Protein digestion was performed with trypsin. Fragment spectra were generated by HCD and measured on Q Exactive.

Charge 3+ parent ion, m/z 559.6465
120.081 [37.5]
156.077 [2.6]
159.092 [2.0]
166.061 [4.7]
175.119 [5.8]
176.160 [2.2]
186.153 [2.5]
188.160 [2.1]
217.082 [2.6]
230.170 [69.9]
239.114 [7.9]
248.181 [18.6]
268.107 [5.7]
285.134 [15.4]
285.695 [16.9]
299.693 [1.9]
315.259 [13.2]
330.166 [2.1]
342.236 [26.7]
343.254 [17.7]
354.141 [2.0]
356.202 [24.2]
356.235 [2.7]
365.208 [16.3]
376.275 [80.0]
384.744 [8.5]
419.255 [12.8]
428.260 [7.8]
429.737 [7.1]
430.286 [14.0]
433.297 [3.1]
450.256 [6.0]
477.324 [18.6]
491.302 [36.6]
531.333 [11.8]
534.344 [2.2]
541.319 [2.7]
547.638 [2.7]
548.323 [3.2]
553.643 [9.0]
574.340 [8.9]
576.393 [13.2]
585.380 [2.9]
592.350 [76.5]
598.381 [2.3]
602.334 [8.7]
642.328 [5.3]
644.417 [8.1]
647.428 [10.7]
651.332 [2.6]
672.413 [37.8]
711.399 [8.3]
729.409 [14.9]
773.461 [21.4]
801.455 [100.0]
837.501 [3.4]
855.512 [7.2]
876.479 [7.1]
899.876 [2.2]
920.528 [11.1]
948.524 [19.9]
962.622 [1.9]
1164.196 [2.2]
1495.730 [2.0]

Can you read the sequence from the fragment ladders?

For precursor m/z 559.6465 and charge 3+: neutral mass 1675.918 Da.

Starting from water plus a proton (19.018), the y series reads from the C-terminus:
y1 376.275: +357.257 = K(+229.16)
y2 491.302: +115.027 = D
y3 592.350: +101.048 = T
y4 729.409: +137.059 = H
y5 876.479: +147.070 = F
Last y ion to MH+: 800.45 = a gap (residues unknown)

Beginning at a proton (1.007), read the b ions from the N-terminus:
b1 343.254: +342.247 = L/I with the terminal +229.16
b2 430.286: +87.032 = S
b4 672.413: +242.127 = possibly E + L/I (order not shown)
b5 801.455: +129.042 = E
b6 948.524: +147.069 = F

The steps fix (+229.16)-LS<gap 242.127>EFHTDK(+229.16), where a mass stands for residues that they leave open. Each L may be isoleucine.

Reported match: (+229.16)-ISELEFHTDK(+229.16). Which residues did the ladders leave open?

EL weighs 242.127, for the gap of 242.127.
Peptide mass: 1675.919 Da (calculated).

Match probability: 99%
Peaks accounted for: 801.46: b5; 376.28: y1; 592.35: y3; 230.17: cleaved tag; 672.41: b4; 120.08: immonium F; 491.30: y2; 356.20: y4-H2O++; 773.46: a5; 948.52: b6; 343.25: b1; 365.21: y4++; 285.13: internal FH; 729.41: y4; 430.29: b2; 315.26: a1; 531.33: a3; 920.53: a6; 553.64: precursor-H2O+++; 574.34: y3-H2O; 711.40: y4-H2O; 644.42: a4; 239.11: internal HT; 876.48: y5; 429.74: y5-H2O++; 642.33: b9-H2O++; 541.32: b3-H2O; 651.33: b9++; 217.08: internal SE; 330.17: internal SEL; 354.14: internal HTD